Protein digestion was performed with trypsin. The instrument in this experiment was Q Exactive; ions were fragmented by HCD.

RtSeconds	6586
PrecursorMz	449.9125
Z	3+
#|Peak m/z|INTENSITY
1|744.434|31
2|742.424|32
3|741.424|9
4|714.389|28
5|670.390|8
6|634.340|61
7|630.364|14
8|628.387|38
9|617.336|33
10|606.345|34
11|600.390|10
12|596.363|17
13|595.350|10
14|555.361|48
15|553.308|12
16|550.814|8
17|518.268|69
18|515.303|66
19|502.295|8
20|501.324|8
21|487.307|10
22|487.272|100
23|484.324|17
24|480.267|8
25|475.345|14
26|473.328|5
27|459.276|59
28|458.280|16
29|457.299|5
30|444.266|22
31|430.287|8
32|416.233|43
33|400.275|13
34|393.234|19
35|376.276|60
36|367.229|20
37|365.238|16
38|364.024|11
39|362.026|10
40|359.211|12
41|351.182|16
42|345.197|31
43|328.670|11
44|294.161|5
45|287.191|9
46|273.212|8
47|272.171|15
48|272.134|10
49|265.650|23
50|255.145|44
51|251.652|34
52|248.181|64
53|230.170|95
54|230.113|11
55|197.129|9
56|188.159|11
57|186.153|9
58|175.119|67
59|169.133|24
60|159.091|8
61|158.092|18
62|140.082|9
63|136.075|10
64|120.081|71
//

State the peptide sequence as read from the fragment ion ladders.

Precursor (3+) at m/z 449.9125: neutral mass 1346.716 Da.

Reading from the C-terminal end, the y series starts at water plus a proton (19.018):
y1 175.119: +156.101 = R
y? 518.268: +343.149 = residues left unassigned
y? 617.336: +99.068 = V
y? 714.389: +97.053 = P
Remainder from the last y ion to MH+: 633.33 = residues left unassigned

Starting from a proton (1.007), the b series reads from the N-terminus:
b1 359.211: +358.204 = E with the terminal +229.16
b2 416.233: +57.022 = G
b3 487.272: +71.039 = A
b4 634.340: +147.068 = F

Partial sequence: (tmt)-EGAFPV<343.149>R.

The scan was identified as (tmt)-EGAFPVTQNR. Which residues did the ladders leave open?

343.149 = TQN (calculated 343.149)
Its calculated mass is 1346.715 Da, and the precursor gives 1346.716.

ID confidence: 0.99
Fragment ions: 120.081 is imm(F), 158.092 is y1-NH3, 175.119 is y1, 230.170 is whole tag, 272.134 is y2-NH3, 359.211 is b1, 416.233 is b2, 459.276 is a3, 487.272 is b3, 518.268 is y4, 606.345 is a4, 617.336 is y5, 634.340 is b4, 714.389 is y6